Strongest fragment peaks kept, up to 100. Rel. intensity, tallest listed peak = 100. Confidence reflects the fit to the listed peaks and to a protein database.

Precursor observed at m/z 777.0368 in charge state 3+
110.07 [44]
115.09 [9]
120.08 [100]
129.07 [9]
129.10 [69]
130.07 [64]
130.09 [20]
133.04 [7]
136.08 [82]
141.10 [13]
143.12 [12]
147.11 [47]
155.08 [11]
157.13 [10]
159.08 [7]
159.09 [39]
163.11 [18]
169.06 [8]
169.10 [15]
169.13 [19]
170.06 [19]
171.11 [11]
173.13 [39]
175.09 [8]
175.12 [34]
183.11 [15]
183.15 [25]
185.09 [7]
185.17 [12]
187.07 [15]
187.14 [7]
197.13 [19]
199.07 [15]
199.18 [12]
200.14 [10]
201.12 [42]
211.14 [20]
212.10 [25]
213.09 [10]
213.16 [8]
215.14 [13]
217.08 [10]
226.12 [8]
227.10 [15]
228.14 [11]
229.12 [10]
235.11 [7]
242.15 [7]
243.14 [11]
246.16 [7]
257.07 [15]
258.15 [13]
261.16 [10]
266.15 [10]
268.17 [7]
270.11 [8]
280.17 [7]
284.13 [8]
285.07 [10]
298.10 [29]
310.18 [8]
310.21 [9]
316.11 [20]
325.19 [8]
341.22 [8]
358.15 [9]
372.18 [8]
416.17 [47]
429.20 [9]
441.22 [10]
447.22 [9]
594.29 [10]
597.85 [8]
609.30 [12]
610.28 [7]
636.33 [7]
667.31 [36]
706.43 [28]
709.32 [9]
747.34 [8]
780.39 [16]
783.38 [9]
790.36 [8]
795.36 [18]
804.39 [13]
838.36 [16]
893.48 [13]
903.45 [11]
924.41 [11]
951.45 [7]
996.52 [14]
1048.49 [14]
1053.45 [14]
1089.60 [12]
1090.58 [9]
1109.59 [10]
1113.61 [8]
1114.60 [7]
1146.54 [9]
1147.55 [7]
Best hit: [+42.0106]-GSELETAM[+15.9949]ETLINVFHAHSGK [0.90]
PTMs: acetylation on the N-terminus and oxidation on M8 | Calculated monoisotopic mass: 2328.1056 Da | Intensity explained: 24% | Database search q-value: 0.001 | Protein match: Protein S100 (S100A1, G1SI86) | Species: Oryctolagus cuniculus | Measured neutral mass: 2328.089 Da
Fragment assignments: 120.08 is F immonium; 129.10 is y1-H2O; 147.11 is y1; 110.07 is H immonium; 298.10 is b3-H2O; 316.11 is b3; 130.09 is y1-NH3; 187.07 is b2; 1109.59 is y10; 783.38 is y7; 429.20 is b4; 169.06 is b2-H2O; 636.33 is y6; 951.45 is b17++; 159.08 is a2

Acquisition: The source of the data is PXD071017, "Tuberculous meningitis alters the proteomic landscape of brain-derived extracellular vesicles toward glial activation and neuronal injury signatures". Taxonomy: Oryctolagus cuniculus. Sample conditions: material: brain-derived extracellular vesicles. Digestion was done with trypsin. The spectra were recorded on Orbitrap Exploris 240.